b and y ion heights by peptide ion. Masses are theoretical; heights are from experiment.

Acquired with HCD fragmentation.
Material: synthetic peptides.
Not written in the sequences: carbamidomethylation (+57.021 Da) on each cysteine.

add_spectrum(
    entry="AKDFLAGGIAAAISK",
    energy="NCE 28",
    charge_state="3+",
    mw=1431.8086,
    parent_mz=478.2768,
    mass_to_charge=[147.113, 200.139, 234.145, 280.674, 315.166, 337.216, 347.229, 380.703, 418.266, 462.235, 489.303, 560.340, 575.319, 646.356, 673.424, 703.377, 730.446, 760.399, 787.467, 858.504, 873.483, 944.520],
    ab=[3, 3, 15, 7, 2, 7, 9, 2, 20, 4, 36, 100, 11, 8, 6, 3, 7, 43, 16, 4, 9, 2],
    annotation=["y1", "b2", "y2", "y6^2", "b3", "y7^2", "y3", "b8^2", "y4", "b4", "y5", "y6", "b5", "b6", "y7", "b7", "y8", "b8", "y9", "y10", "b9", "b10"]
)

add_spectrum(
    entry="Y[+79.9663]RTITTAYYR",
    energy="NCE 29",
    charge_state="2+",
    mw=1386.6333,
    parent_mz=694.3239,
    mass_to_charge=[175.119, 338.182, 400.138, 444.205, 501.186, 501.246, 572.283, 572.809, 614.270, 673.330, 715.317, 774.378, 816.365, 988.510, 1050.466, 1213.529],
    ab=[100, 25, 21, 5, 6, 24, 27, 5, 12, 54, 5, 66, 37, 45, 61, 37],
    annotation=["y1", "y2", "b2", "b7^2", "b3", "y3", "y4", "y9^2", "b4", "y5", "b5", "y6", "b6", "y8", "b8", "b9"]
)

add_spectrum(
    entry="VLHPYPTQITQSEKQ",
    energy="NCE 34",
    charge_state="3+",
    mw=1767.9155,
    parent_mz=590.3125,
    mass_to_charge=[147.076, 213.160, 275.171, 305.671, 310.156, 350.219, 354.197, 360.680, 404.721, 447.271, 468.751, 491.246, 525.293, 575.816, 580.301, 610.335, 619.305, 683.362, 707.388, 720.352, 808.435, 833.436, 936.494, 961.495, 1049.578, 1062.543, 1150.625],
    ab=[31, 4, 57, 6, 3, 100, 8, 6, 13, 7, 5, 52, 1, 3, 1, 75, 21, 1, 3, 63, 13, 22, 50, 3, 7, 1, 2],
    annotation=["y1", "b2", "y2", "b5^2", "y5^2", "b3", "b6^2", "y6^2", "b7^2", "b4", "b8^2", "y4", "b9^2", "b10^2", "y10^2", "b5", "y5", "b12^2", "b6", "y6", "b7", "y7", "b8", "y8", "b9", "y9", "b10"]
)

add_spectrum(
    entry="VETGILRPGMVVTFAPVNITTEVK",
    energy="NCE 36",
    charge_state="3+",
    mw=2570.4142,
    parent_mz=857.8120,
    mass_to_charge=[147.113, 229.118, 246.181, 330.166, 387.187, 476.271, 500.271, 500.787, 527.789, 577.319, 690.403, 769.457, 804.446, 903.515, 1000.567, 1054.571, 1071.604, 1153.640, 1218.673, 1236.680, 1252.708, 1319.721, 1353.756],
    ab=[17, 62, 30, 15, 9, 25, 9, 13, 9, 45, 15, 22, 36, 20, 100, 32, 32, 37, 12, 8, 12, 15, 8],
    annotation=["y1", "b2", "y2", "b3", "b4", "y4", "b5", "y9^2", "b10^2", "y5", "y6", "b7", "y7", "y8", "y9", "b10", "y10", "b11", "y11", "y23^2", "b12", "y12", "b13"]
)

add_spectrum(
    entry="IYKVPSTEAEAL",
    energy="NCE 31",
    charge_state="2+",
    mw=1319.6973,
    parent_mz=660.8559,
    mass_to_charge=[132.102, 203.139, 277.155, 332.182, 405.250, 459.750, 495.269, 504.318, 559.790, 601.371, 789.451, 817.394, 916.462, 918.493, 989.530, 1044.557, 1118.573, 1189.610, 1207.620],
    ab=[71, 91, 43, 5, 23, 36, 36, 100, 17, 6, 9, 40, 10, 51, 38, 28, 31, 12, 13],
    annotation=["y1", "y2", "b2", "y3", "b3", "b8^2", "b9^2", "b4", "b10^2", "b5", "b7", "y8", "y9", "b8", "b9", "y10", "b10", "b11", "y11"]
)

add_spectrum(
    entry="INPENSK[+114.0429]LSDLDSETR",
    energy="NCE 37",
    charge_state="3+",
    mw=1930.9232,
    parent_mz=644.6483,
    mass_to_charge=[175.119, 228.134, 276.167, 405.209, 492.241, 607.268, 682.836, 720.352, 835.379, 852.905, 922.411, 1035.495, 1277.633, 1364.665, 1478.708, 1607.751],
    ab=[13, 30, 40, 7, 75, 55, 2, 56, 39, 8, 100, 72, 11, 12, 9, 2],
    annotation=["y1", "b2", "y2", "y3", "y4", "y5", "y11^2", "y6", "y7", "y14^2", "y8", "y9", "y10", "y11", "y12", "y13"]
)

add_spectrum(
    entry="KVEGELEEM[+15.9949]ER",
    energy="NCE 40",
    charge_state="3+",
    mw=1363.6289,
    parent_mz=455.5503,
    mass_to_charge=[175.119, 228.171, 304.162, 357.213, 414.235, 451.197, 543.277, 580.240, 656.361, 709.282],
    ab=[100, 9, 47, 20, 22, 36, 67, 53, 26, 29],
    annotation=["y1", "b2", "y2", "b3", "b4", "y3", "b5", "y4", "b6", "y5"]
)

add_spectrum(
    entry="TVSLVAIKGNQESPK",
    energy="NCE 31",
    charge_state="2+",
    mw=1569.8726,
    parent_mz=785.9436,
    mass_to_charge=[147.113, 201.123, 244.166, 288.155, 331.198, 401.239, 444.233, 460.240, 500.308, 500.775, 536.293, 571.345, 585.828, 588.299, 642.370, 684.429, 685.886, 702.342, 735.420, 759.363, 887.458, 1000.542, 1071.579, 1111.647, 1170.648, 1240.690, 1283.732, 1327.722, 1370.764],
    ab=[8, 44, 58, 39, 26, 31, 4, 4, 16, 2, 13, 21, 21, 3, 16, 8, 73, 7, 4, 84, 73, 50, 100, 2, 40, 4, 7, 9, 21],
    annotation=["y1", "b2", "y2", "b3", "y3", "b4", "y8^2", "y4", "b5", "y9^2", "y10^2", "b6", "y11^2", "y5", "y12^2", "b7", "y13^2", "y6", "y14^2", "y7", "y8", "y9", "y10", "b11", "y11", "b12", "y12", "b13", "y13"]
)

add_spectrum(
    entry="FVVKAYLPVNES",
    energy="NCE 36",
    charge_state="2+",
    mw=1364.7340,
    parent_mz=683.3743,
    mass_to_charge=[106.050, 235.092, 247.144, 346.213, 349.135, 411.250, 448.204, 459.776, 474.307, 545.257, 545.345, 566.332, 658.341, 708.408, 821.492, 918.545, 1017.613, 1020.536, 1119.604, 1131.656],
    ab=[18, 5, 100, 22, 30, 5, 3, 9, 11, 44, 44, 2, 3, 47, 100, 3, 10, 1, 2, 2],
    annotation=["y1", "y2", "b2", "b3", "y3", "b7^2", "y4", "b8^2", "b4", "y5", "b5", "b10^2", "y6", "b6", "b7", "b8", "b9", "y9", "y10", "b10"]
)

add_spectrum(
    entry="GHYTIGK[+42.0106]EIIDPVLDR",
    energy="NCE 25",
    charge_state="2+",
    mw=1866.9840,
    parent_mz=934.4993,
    mass_to_charge=[175.119, 195.088, 290.146, 358.151, 403.230, 459.199, 572.283, 599.351, 629.304, 705.404, 714.378, 799.410, 827.462, 837.459, 905.989, 928.452, 940.546, 1041.536, 1069.589, 1154.620, 1239.694, 1269.647, 1296.716, 1409.800, 1465.769, 1510.848, 1578.853, 1673.911, 1693.880],
    ab=[15, 32, 7, 32, 6, 25, 23, 100, 9, 1, 28, 22, 17, 12, 6, 18, 19, 22, 28, 21, 14, 44, 83, 21, 2, 29, 2, 18, 5],
    annotation=["y1", "b2", "y2", "b3", "y3", "b4", "b5", "y5", "b6", "y12^2", "y6", "b7", "y7", "y14^2", "y15^2", "b8", "y8", "b9", "y9", "b10", "y10", "b11", "y11", "y12", "b13", "y13", "b14", "y14", "b15"]
)

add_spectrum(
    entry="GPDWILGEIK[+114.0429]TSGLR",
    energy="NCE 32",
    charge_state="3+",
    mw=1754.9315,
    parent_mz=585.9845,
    mass_to_charge=[155.081, 175.119, 270.108, 288.203, 345.224, 388.225, 432.257, 444.767, 456.188, 509.288, 533.304, 537.799, 569.272, 594.341, 650.883, 682.356, 739.377, 743.922, 775.442, 801.436, 868.420, 888.526, 981.504, 1017.569, 1074.590, 1187.674, 1300.758],
    ab=[13, 9, 30, 2, 10, 19, 32, 21, 14, 5, 100, 18, 15, 24, 9, 9, 4, 3, 51, 3, 11, 17, 4, 9, 36, 18, 2],
    annotation=["b2", "y1", "b3", "y2", "y3", "y6^2", "y4", "y7^2", "b4", "y8^2", "y5", "y9^2", "b5", "y10^2", "y11^2", "b6", "b7", "y12^2", "y6", "y13^2", "b8", "y7", "b9", "y8", "y9", "y10", "y11"]
)

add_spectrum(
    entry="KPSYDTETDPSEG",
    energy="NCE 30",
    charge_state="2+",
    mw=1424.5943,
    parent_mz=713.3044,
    mass_to_charge=[205.082, 292.114, 389.167, 519.225, 567.751, 675.788, 821.368, 922.415, 1037.442, 1221.527],
    ab=[10, 5, 53, 7, 8, 7, 12, 14, 100, 14],
    annotation=["y2", "y3", "y4", "b9^2", "b10^2", "b12^2", "b7", "b8", "b9", "b11"]
)

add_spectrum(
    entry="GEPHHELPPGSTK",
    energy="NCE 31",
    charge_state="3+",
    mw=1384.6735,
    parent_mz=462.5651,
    mass_to_charge=[147.113, 187.071, 248.160, 293.663, 335.193, 344.146, 392.214, 400.688, 483.256, 489.267, 551.786, 586.320, 600.312, 687.284, 699.404, 800.369, 828.446, 965.505],
    ab=[14, 28, 7, 53, 5, 9, 10, 10, 20, 72, 15, 100, 35, 13, 13, 17, 13, 19],
    annotation=["y1", "b2", "y2", "y6^2", "y3", "b6^2", "y4", "b7^2", "y9^2", "y5", "y10^2", "y6", "y11^2", "b6", "y7", "b7", "y8", "y9"]
)

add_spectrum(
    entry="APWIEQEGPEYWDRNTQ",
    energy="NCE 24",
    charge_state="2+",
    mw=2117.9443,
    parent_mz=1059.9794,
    mass_to_charge=[147.076, 169.097, 355.176, 468.261, 518.268, 597.303, 633.295, 725.362, 819.374, 854.404, 911.426, 936.421, 975.935, 982.438, 986.945, 1024.461, 1137.521, 1208.533, 1265.555, 1300.584, 1394.597, 1486.664, 1522.656, 1651.698, 1764.782],
    ab=[17, 8, 58, 33, 25, 33, 42, 25, 33, 75, 25, 17, 33, 25, 75, 33, 8, 58, 100, 8, 42, 8, 42, 50, 25],
    annotation=["y1", "b2", "b3", "b4", "y4", "b5", "y5", "b6", "y6", "b7", "b8", "b15^2", "y15^2", "y7", "b16^2", "y16^2", "b10", "y9", "y10", "b11", "y11", "b12", "y12", "y13", "y14"]
)